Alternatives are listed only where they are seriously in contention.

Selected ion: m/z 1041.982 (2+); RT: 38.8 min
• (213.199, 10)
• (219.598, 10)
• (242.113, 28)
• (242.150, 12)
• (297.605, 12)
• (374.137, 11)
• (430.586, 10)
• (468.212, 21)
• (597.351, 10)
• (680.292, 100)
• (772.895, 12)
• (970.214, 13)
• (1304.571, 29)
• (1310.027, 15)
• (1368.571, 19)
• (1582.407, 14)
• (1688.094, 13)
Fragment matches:
y4 468.212
y6 680.292
y12 1368.571
y12-CH4SO 1304.571
b3-H2O 242.113
IQ internal 242.150
PEM(ox) internal 374.137
Top hit: ATSIQLTPEM(ox)LSDPDAM(diox)SK
Conf.: speculative
Close rivals: nothing close
Neutral mass: 2081.949 Da

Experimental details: Sample: Chlorobaculum tepidum TLS. Experimental condition: material: extracellular sulfur globules; time: 20 hours post incubation. The protease here was trypsin. Acquired with HCD fragmentation.